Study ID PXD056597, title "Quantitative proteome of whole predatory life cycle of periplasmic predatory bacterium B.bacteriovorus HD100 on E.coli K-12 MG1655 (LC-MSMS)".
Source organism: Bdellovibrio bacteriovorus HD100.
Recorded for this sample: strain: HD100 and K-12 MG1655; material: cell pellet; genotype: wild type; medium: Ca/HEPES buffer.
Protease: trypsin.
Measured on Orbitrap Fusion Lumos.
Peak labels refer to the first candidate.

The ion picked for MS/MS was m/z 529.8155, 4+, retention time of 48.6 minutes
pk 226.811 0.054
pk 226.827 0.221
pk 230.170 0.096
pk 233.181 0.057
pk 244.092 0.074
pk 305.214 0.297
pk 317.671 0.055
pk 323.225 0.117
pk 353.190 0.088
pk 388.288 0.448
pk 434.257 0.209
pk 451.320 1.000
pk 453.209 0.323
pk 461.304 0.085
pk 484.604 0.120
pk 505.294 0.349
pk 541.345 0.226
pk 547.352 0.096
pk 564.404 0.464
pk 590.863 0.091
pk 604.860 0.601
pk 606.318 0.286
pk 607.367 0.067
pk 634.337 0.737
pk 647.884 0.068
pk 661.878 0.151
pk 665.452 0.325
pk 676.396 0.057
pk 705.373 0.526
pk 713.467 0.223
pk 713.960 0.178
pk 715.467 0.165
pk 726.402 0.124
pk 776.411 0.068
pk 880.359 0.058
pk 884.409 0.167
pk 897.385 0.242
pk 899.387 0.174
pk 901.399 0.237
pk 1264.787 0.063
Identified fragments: y1 +K(+304.21) = 451.320 | y2 +L = 564.404 | y3 +T = 665.452 | b1 +(+304.21)-E = 434.257 | b2 +A = 505.294 | b3 +E = 634.337 | b4 +A = 705.373 | b5 +A = 776.411 | b6²⁺ +K(+304.21) = 604.860 | b7²⁺ +N = 661.878 | b8²⁺ +E = 726.402 | int NE = 244.092 | int K(+304.21)N = 547.352 | int K(+304.21)NE = 676.396 | tag ion = 305.214
Proposed peptides:
#1 (+304.21)-EAEAAK(+304.21)NETLK(+304.21) - confident
Modified residues: a TMTpro tag on the N-terminus, a TMTpro tag on K6 and a TMTpro tag on K11
Error: -1.3 ppm
Bonds covered: 10 of 10
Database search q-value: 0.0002
Species: Bdellovibrio bacteriovorus
Observed mass: 2115.233 Da
Residues the ladder does not order: none